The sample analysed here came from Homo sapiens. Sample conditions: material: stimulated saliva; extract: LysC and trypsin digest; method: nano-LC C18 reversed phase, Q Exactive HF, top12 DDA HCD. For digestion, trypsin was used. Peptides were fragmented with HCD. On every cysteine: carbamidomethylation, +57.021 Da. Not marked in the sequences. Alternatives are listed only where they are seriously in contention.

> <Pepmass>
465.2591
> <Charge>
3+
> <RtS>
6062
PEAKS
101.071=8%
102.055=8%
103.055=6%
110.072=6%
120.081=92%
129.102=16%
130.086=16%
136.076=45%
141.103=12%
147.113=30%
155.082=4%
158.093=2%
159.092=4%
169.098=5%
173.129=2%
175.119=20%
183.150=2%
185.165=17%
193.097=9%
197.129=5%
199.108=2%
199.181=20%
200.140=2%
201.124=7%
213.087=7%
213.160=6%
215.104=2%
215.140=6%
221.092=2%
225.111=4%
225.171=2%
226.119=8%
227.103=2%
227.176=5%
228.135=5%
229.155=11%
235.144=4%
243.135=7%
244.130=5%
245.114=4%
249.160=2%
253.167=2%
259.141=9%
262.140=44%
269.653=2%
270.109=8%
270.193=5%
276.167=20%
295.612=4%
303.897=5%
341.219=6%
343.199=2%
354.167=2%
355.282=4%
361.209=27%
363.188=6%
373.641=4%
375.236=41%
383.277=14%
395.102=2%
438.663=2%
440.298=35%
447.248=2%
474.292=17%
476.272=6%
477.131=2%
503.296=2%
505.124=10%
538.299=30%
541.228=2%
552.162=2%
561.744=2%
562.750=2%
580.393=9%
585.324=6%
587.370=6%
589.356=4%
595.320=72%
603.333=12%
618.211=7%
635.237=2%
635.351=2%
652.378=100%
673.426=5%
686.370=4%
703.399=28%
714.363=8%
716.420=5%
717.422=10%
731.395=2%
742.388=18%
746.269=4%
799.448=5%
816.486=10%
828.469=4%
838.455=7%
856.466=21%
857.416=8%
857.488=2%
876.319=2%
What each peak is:
mz,ion
175.119,y1 +R
276.167,y2 +T
375.236,y3 +V
538.299,y4 +Y
269.653,y4 2+
595.320,y5 +G
742.388,y6 +F
857.416,y7 +D
270.193,b2 +RI
383.277,b3 +L
440.298,b4 +G
652.378,b6 +PD
799.448,b7 +F
856.466,b8 +G
158.093,y1-NH3
259.141,y2-NH3
363.188,y6-NH3 2+
253.167,b2-NH3
635.351,b6-NH3
838.455,b8-H2O
355.282,a3
828.469,a8
155.082,int(GP)
173.129,int(VT-CO)
193.097,int(GY-CO)
199.181,int(IL-CO)
201.124,int(VT)
213.087,int(PD)
221.092,int(GY)
227.176,int(IL)
270.109,int(GPD)
120.081,imm(F)
136.076,imm(Y)
Peptide call: RILGPDFGYVTR
Est. probability: 99%
PTMs: none | Molecular formula: C64H100N18O17 | Calculated mass: 1392.7514 Da | Precursor mass error: +2.9 ppm | Bonds covered: 10 of 11 | Observed mass: 1392.755 Da | Order taken from the database: R1-I2